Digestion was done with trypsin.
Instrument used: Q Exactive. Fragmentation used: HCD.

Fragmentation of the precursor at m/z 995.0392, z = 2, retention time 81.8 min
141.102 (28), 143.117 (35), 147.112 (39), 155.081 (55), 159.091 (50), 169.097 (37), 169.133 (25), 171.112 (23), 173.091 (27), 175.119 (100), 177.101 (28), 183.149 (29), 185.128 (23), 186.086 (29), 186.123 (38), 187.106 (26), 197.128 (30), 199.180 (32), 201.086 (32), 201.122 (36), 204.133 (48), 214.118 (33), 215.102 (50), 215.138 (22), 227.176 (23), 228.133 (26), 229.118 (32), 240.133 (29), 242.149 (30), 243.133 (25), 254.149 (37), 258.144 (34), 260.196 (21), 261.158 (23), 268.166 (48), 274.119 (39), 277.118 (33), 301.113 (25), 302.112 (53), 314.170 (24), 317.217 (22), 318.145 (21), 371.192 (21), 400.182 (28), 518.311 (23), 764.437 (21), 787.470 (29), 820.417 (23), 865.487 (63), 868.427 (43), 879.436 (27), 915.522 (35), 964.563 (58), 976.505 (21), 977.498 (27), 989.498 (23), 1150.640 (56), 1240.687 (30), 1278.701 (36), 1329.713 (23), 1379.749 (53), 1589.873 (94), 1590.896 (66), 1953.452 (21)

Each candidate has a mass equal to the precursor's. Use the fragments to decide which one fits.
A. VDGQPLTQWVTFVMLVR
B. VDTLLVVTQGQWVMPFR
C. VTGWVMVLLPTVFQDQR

Answer: A, VDGQPLTQWVTFVMLVR.

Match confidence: high, 99%
Annotation: y1+ = 175.12 | y13+ = 1589.87 | y7+ = 865.49 | y8+ = 964.56 | y9+ = 1150.64 | y11+ = 1379.75 | imm. W = 159.09 | b2+ = 215.10 | y10+ = 1278.70 | b4+ = 400.18 | a2+ = 187.11 | int(DGQ) = 301.11 | y4+ = 518.31